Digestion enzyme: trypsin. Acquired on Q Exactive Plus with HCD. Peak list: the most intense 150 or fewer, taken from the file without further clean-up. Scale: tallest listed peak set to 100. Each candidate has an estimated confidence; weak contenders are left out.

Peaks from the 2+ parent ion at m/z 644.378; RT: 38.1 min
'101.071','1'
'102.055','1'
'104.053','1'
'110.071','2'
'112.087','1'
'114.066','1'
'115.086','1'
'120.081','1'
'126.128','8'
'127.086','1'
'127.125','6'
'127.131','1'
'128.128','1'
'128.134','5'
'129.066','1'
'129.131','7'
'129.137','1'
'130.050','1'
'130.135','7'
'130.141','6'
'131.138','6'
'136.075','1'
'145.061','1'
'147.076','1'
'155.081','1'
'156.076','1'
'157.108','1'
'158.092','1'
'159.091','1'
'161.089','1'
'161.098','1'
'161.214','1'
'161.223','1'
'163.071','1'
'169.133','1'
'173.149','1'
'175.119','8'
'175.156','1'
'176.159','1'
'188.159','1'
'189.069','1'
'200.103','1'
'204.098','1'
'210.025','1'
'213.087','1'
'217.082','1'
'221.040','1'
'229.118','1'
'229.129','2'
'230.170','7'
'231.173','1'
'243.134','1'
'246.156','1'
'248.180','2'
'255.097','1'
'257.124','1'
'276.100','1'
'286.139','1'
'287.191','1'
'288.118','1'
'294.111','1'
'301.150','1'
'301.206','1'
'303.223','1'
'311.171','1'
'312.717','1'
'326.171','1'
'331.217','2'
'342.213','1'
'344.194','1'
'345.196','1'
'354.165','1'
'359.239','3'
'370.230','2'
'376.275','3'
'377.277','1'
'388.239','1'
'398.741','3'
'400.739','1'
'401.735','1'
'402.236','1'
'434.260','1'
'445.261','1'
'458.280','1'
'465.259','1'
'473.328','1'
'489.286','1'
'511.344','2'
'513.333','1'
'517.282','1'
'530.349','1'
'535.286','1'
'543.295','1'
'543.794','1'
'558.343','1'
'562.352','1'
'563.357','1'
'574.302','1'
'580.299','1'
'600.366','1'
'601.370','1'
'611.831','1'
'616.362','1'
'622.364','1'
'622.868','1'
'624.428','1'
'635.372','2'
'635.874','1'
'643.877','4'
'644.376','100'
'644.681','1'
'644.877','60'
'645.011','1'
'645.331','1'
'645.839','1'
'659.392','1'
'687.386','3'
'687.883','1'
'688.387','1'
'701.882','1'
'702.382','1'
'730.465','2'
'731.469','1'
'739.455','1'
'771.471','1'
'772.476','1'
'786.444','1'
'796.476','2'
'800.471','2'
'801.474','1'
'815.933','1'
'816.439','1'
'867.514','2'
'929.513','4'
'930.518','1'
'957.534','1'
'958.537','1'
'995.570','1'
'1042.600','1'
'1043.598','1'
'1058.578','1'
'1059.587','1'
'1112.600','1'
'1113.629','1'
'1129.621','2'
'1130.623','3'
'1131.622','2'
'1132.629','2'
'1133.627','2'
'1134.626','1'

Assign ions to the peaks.
175.119 is y1 +R, 246.156 is y2 +A, 359.239 is y3 +L, 771.471 is y7, 957.534 is y9 +GE, 331.217 is b1 +(+229.16)-T, 388.239 is b2 +G, 517.282 is b3 +E, 574.302 is b4 +G, 687.386 is b5 +L, 800.471 is b6 +L, 929.513 is b7 +E, 1042.600 is b8 +L, 1113.629 is b9 +A, 157.108 is y1-H2O, 158.092 is y1-NH3, 229.129 is y2-NH3, 342.213 is y3-NH3, 370.230 is b2-H2O, 303.223 is a1, 489.286 is a3, 659.392 is a5, 772.476 is a6, 635.372 is prec-H2O^2+, 644.376 is prec^2+, 102.055 is immonium E, 112.087 is immonium R-NH3, 230.170 is intact tag, 126.128 is reporter, 127.125 is reporter, 127.131 is reporter, 128.128 is reporter, 128.134 is reporter, 129.131 is reporter, 129.137 is reporter, 130.135 is reporter, 130.141 is reporter, 131.138 is reporter, 231.173 is intact tag M+1, 635.874 is prec-H2O^2+ M+1, 644.877 is prec^2+ M+1, 688.387 is b5 M+1, 801.474 is b6 M+1, 930.518 is b7 M+1, 958.537 is y9 M+1, 1043.598 is b8 M+1

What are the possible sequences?
(+229.16)-TGEGLLELAR [very high]

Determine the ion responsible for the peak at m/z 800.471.
The signal at m/z 800.471 is annotated b6: the first 6 residues (TGEGLL), charge 1+.

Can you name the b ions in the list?
b1, b2, b3, b4, b5, b6, b7, b8 and b9.

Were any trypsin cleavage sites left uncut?
Count: 0.